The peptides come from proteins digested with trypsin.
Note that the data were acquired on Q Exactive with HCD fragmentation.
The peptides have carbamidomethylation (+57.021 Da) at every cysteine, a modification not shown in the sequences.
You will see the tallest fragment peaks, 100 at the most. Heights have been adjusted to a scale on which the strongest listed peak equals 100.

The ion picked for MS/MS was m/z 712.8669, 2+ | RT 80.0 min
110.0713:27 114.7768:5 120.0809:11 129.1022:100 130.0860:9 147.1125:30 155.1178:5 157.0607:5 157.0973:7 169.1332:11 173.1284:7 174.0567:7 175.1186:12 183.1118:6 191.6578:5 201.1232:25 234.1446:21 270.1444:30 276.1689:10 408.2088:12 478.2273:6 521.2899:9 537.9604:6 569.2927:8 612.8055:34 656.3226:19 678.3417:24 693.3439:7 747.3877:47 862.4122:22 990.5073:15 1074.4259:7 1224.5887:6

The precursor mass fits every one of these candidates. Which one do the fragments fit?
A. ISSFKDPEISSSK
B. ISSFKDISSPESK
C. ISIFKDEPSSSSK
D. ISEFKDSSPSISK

The answer is ISSFKDPEISSSK, option A. The matched b and y ions number 13 for A, 11 for B, 7 for C and 6 for D.

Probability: 99%
Fragment matches:
- 120.0809: imm(F)
- 129.1022: y1-H2O
- 130.0860: y1-NH3
- 147.1125: y1
- 173.1284: a2
- 183.1118: b2-H2O
- 201.1232: b2
- 234.1446: y2
- 270.1444: b3-H2O
- 276.1689: FK internal
- 408.2088: y4
- 478.2273: SFKD internal
- 521.2899: y5
- 569.2927: y10++
- 612.8055: y11++
- 656.3226: y12++
- 678.3417: b6
- 747.3877: y7
- 862.4122: y8
- 990.5073: y9
- 1224.5887: y11